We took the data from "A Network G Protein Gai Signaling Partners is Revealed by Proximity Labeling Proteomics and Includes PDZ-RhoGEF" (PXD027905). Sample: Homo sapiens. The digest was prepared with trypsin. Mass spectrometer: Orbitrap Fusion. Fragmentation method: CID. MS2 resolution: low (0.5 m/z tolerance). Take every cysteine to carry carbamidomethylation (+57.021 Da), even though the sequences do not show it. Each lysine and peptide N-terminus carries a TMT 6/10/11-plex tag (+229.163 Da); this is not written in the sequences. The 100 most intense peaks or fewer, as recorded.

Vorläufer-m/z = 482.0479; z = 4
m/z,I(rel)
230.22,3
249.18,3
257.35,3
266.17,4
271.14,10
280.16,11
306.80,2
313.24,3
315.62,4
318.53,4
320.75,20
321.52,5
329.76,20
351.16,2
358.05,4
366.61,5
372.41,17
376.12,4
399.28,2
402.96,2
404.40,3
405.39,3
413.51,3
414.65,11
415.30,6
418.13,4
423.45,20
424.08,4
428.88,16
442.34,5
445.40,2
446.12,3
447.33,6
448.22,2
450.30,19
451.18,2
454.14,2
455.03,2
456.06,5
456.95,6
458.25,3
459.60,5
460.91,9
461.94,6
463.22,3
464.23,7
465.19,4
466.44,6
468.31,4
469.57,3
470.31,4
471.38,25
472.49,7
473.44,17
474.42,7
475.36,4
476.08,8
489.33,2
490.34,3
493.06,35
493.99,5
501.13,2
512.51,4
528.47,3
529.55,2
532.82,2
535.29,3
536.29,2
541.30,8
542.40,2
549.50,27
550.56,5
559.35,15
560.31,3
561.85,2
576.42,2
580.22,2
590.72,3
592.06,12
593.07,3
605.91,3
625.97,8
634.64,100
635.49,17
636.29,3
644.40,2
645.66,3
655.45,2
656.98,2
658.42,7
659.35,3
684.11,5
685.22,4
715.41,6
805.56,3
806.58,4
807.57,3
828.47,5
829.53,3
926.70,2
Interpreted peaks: y2+ +PK = 473.44; y4++ +NR = 372.41; y5++ +L = 428.88; y6++ +Q = 493.06; y7++ +I = 549.50; y9++ +GL = 634.64; y9+++ = 423.45; b2+ +NN = 458.25; b3+ +T = 559.35; b3++ = 280.16; b4+ +V = 658.42; b4++ = 329.76; b5+ +G = 715.41; b6+ +L = 828.47; b6++ = 414.65; b7++ +I = 471.38; b9++ +QL = 592.06; y2+ M+1 = 474.42; b3+ M+1 = 560.31; b4+ M+1 = 659.35; b6+ M+1 = 829.53
Suggested sequence: NNTVGLIQLNRPK (99%)
Modified residues: only the fixed ones; Elemental formula: C79[13C]8H151N23[15N]2O23; Explained intensity: 51%; Backbone bonds with an ion: 9 of 12; Neutral mass: 1924.162 Da; Order taken from the database: N1-N2, N10-R11, P12-K13